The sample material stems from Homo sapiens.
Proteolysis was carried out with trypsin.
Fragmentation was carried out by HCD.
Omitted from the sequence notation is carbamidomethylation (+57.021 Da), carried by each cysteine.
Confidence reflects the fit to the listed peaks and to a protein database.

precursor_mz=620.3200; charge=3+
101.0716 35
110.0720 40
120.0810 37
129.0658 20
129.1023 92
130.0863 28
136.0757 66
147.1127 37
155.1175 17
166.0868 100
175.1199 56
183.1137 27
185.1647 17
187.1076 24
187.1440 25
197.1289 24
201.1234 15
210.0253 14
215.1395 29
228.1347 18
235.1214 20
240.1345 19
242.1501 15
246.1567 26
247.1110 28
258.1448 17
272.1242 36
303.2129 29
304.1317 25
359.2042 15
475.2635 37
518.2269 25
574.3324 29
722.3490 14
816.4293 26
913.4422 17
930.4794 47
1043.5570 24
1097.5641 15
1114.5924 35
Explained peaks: y1 (147.1127), y2 (303.2129), y4 (475.2635), y5 (574.3324), y7 (816.4293), y8 (930.4794), y9 (1043.5570), y10 (1114.5924), b2 (247.1110), b3 (304.1317), b5 (518.2269), y1-18 (129.1023), y1-17 (130.0863), y8-17 (913.4422), y10-17 (1097.5641), b2-64 (183.1137), b3-64 (240.1345), internal-GVD (272.1242), Imm-Q (101.0716)
Possible sequences: {"VM[+15.9949]GVDVQALNNQVGDRK": "almost certain, 99%"}
Modifications: oxidation on M2; Formula: C76H131N25O27S; Calculated monoisotopic mass: 1857.9367 Da; Error: +0.8 ppm; From protein: RIB43A-like with coiled-coils protein 1 (RIBC1, Q8N443); Location: 37-53; Organism: Homo sapiens; Measured neutral mass: 1857.938 Da; Order not shown by the fragments: V1-M2, V4-D5, V6-Q7, N11-Q12, G14-D15